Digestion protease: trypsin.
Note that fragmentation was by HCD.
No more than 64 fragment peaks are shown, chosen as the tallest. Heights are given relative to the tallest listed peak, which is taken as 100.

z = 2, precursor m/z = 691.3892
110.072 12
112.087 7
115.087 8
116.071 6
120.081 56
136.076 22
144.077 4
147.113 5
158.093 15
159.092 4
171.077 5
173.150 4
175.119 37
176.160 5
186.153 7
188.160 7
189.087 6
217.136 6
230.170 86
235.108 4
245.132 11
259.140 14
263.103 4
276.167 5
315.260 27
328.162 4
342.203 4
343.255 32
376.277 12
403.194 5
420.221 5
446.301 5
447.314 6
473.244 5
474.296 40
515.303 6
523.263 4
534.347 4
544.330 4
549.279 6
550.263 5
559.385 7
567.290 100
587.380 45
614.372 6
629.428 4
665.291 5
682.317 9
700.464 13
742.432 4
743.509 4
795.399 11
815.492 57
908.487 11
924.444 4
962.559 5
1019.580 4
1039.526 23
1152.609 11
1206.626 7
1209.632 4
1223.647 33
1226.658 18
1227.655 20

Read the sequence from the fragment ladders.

For precursor m/z 691.3892 and charge 2+: neutral mass 1380.764 Da.

y ladder as read from the C-terminus, with water plus a proton (19.018) as the base:
y1 175.119: +156.101 = R
y2 276.167: +101.048 = T
y4 420.221: +144.054 = perhaps G + S (order unknown)
y5 567.290: +147.069 = F
y6 682.317: +115.027 = D
y7 795.399: +113.082 = L/I
y8 908.487: +113.088 = L/I
y9 1039.526: +131.039 = M
From the last y ion to the whole peptide (MH+): 342.25 = L/I with the terminal +229.16

The b ladder begins at 1.007 (a proton) and is read from the N-terminus:
b1 343.255: +342.248 = L/I with the terminal +229.16
b2 474.296: +131.041 = M
b3 587.380: +113.084 = L/I
b4 700.464: +113.084 = L/I
b5 815.492: +115.028 = D
b6 962.559: +147.067 = F
b7 1019.580: +57.021 = G
Last b ion to whole peptide (MH+, less water): 344.18 = an unread stretch

Between the cleavages of b 1019.580 and y 276.167, by the precursor mass: 87.03 = S

This spectrum was matched to (+229.16)-LMLIDFGSTR, which has a computed mass of 1380.764 Da. Note that the steps do not separate L from I.

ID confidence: 0.99
Fragment matches: Imm-R-17 = 112.087 | Imm-F = 120.081 | y1-17 = 158.093 | internal ST-18 = 171.077 | y1 = 175.119 | internal ST = 189.087 | internal ML-28 = 217.136 | whole tag = 230.170 | internal DF-28 = 235.108 | internal ML = 245.132 | y2-17 = 259.140 | internal DF = 263.103 | y2 = 276.167 | a1 = 315.260 | internal LID = 342.203 | b1 = 343.255 | y4-17 = 403.194 | y4 = 420.221 | a2 = 446.301 | internal MLID = 473.244 | b2 = 474.296 | y5-18 = 549.279 | y5-17 = 550.263 | a3 = 559.385 | y5 = 567.290 | b3 = 587.380 | y6-17 = 665.291 | y6 = 682.317 | b4 = 700.464 | y7 = 795.399 | b5 = 815.492 | y8 = 908.487 | b6 = 962.559 | b7 = 1019.580 | y9 = 1039.526